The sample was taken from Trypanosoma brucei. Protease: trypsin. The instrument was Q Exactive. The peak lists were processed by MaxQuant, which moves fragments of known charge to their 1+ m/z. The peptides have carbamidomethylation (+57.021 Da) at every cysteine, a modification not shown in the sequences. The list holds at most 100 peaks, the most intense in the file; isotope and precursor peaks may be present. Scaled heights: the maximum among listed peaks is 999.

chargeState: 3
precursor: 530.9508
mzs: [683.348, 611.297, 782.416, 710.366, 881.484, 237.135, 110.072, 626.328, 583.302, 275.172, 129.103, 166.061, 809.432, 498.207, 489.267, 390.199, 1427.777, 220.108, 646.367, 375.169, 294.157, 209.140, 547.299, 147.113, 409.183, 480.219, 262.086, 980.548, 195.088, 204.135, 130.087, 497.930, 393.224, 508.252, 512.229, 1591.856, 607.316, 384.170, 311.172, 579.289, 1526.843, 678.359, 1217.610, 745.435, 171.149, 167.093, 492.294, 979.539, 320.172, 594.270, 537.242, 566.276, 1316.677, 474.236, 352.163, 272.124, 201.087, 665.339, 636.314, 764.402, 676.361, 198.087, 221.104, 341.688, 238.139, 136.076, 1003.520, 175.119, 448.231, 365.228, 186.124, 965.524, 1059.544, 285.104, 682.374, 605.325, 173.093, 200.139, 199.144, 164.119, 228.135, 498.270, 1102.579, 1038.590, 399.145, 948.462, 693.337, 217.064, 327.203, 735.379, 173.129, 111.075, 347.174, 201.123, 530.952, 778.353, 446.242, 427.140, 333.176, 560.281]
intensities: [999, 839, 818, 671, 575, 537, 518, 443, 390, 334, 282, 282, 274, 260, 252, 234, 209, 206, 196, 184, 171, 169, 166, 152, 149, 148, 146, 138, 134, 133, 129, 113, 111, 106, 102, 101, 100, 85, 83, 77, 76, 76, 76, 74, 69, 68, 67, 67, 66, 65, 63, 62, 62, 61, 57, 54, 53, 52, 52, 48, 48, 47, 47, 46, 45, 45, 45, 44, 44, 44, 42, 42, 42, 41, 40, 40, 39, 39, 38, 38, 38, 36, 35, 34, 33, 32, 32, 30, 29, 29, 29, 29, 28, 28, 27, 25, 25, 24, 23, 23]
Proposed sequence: VHM[Oxidation]NLVVVGHVDAGK
ID confidence: 0.99
Close rivals: nothing close
Modifications: oxidation on M3
Formula: C69H115N21O20S
Monoisotopic mass: 1589.8348 Da
Explained intensity: 79%
Bonds covered: 13 of 14
Protein match: Elongation factor 1-alpha 1 (TEF1, P86934)
Neutral mass: 1589.831 Da
Annotation: y7+ = 683.348, b5+ = 611.297, y8+ = 782.416, b6+ = 710.366, y9+ = 881.484, b2+ = 237.135, imm(H) = 110.072, y6+ = 626.328, a5+ = 583.302, y3+ = 275.172, y1-H2O+ = 129.103, b7+ = 809.432, y5+ = 489.267, y4+ = 390.199, y14-CH4SO+ = 1427.777, b6-CH4SO+ = 646.367, internal M[Oxidation]NL = 375.169, internal VGH = 294.157, a2+ = 209.140, b5-CH4SO+ = 547.299, y1+ = 147.113, internal GHVD = 409.183, internal M[Oxidation]N = 262.086, y10+ = 980.548, internal GH = 195.088, y2+ = 204.135, y1-NH3+ = 130.087, y14+++ = 497.930, internal VVGH = 393.224, internal HM[Oxidation]NL = 512.229, b3+ = 384.170, b7-CH4SO+ = 745.435, internal VV-CO = 171.149, internal GH-CO = 167.093, b3-CH4SO+ = 320.172, b5-NH3+ = 594.270, b12+ = 1316.677, internal M[Oxidation]NLV = 474.236, internal HVD = 352.163, y7-H2O+ = 665.339, y8-H2O+ = 764.402, b2+ iso1 = 238.139, y2-H2O+ = 186.124, b9+ = 965.524, internal HM[Oxidation] = 285.104, a6+ = 682.374, internal NL-CO = 200.139, internal VV = 199.144, internal NL = 228.135, b10+ = 1102.579, b10-CH4SO+ = 1038.590, internal HM[Oxidation]N = 399.145, b6-NH3+ = 693.337, internal NLV = 327.203, imm(H) iso1 = 111.075, b6-NH3++ = 347.174, precursor+++ = 530.952, b8-NH3++ = 446.242, y7-H2O++ = 333.176